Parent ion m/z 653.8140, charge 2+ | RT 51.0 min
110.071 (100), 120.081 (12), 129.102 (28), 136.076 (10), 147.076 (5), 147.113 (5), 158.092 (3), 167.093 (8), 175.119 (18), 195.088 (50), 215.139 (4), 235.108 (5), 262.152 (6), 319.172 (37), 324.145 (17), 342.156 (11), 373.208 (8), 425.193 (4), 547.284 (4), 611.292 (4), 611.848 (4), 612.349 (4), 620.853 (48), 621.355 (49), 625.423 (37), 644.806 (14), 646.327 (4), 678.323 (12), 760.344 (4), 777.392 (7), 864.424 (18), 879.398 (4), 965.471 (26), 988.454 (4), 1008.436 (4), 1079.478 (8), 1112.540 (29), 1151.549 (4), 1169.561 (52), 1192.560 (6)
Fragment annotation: [(175.119, "y1"), (262.152, "y2"), (319.172, "y3"), (547.284, "y5"), (678.323, "y6"), (777.392, "y7"), (864.424, "y8"), (965.471, "y9"), (1112.540, "y10"), (1169.561, "y11"), (195.088, "b2"), (342.156, "b3"), (760.344, "b7"), (988.454, "b9"), (158.092, "y1-NH3"), (1151.549, "y11-H2O"), (324.145, "b3-H2O"), (425.193, "b4-H2O"), (611.292, "b6-H2O"), (167.093, "a2"), (644.806, "p-H2O²⁺"), (110.071, "imm(H)"), (120.081, "imm(F)")]
Candidate sequences:
1) HGFTSVMIDGSR (99%)
Molecular formula: C55H87N17O18S; Calculated mass: 1305.6136 Da; Backbone bonds with an ion: 10 of 11; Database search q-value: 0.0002; Order taken from the database: I8-D9
Likely co-fragmented peptide: KITADQLLAEC(cam)KEEASR/3 at m/z 654.67, with y7 879.398, y8 1008.436, y9 1079.478, y10 1192.560

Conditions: Protein digestion was performed with trypsin. Recorded with HCD fragmentation (instrument: Orbitrap Exploris 480).